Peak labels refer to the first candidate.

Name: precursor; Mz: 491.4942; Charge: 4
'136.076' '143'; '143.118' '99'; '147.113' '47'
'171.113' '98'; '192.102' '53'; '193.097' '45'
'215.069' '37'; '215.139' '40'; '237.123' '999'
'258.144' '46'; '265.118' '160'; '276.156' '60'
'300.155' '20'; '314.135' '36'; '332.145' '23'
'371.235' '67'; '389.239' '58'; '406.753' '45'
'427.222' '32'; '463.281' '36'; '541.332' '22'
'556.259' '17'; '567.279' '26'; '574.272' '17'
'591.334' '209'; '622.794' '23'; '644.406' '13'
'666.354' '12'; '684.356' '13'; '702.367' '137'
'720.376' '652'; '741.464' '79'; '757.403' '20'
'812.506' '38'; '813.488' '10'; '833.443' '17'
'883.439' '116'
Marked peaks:
- 143.118: a2
- 147.113: y1
- 171.113: b2
- 300.155: b3
- 567.279: y10++
- 622.794: y11-NH3++
- 833.443: y7
Rank 1: AVELASMQDANGSEEKRK
Reliability: highly likely
Runners-up: none close
PTMs: none
Mass error: +0.0 ppm
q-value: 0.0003
Protein: Mitotic deacetylase associated SANT domain protein (Mideas, E9Q2I4)
Protein positions: 468-485
Order taken from the database: A1-V2, L4-Q8, D9-N11, G12-R17

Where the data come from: Sample: Mus musculus. Conditions of this sample: material: nuclear extract; extract: GFP-trap immunoprecipitate. Proteins were proteolysed with trypsin. Fragment spectra were generated by HCD and measured on Q Exactive HF-X.